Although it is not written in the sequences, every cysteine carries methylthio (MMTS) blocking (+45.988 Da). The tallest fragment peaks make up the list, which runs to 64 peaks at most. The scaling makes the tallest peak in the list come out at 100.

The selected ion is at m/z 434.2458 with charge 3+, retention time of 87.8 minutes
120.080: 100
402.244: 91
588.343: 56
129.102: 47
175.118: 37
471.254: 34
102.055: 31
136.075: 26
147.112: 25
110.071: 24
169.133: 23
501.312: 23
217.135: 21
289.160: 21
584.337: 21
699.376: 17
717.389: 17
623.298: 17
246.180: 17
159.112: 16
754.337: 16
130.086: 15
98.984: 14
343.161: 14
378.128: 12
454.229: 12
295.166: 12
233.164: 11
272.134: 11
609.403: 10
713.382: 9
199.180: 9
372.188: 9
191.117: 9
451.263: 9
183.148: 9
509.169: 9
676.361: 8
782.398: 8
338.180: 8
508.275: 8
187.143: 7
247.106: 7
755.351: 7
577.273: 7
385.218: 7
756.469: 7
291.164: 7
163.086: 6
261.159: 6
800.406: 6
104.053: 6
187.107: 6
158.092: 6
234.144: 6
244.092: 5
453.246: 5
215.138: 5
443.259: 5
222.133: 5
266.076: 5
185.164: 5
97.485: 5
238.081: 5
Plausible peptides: {"KNEVLESVLNR": "very strong, 99%"}
Calculated mass: 1299.7147 Da
Precursor error: +0.7 ppm
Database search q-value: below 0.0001
Measured neutral mass: 1299.716 Da
Residues the ladder does not order: K1-E3
Assigned peaks:
| m/z | ion |
|---|---|
| 102.06 | immonium E |
| 158.09 | y1-NH3 |
| 175.12 | y1 |
| 272.13 | y2-NH3 |
| 289.16 | y2 |
| 343.16 | internal NEV |
| 372.19 | b3 |
| 385.22 | y3-NH3 |
| 402.24 | y3 |
| 443.26 | a4 |
| 453.25 | b4-H2O |
| 454.23 | b4-NH3 |
| 471.25 | b4 |
| 501.31 | y4 |
| 584.34 | b5 |
| 588.34 | y5 |
| 699.38 | y6-H2O |
| 713.38 | b6 |
| 717.39 | y6 |
| 782.40 | b7-H2O |
| 800.41 | b7 |

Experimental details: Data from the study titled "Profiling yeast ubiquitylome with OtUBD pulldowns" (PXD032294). Organism(s): Saccharomyces cerevisiae. The proteins were cleaved with trypsin. The experiment used Q Exactive as its mass spectrometer.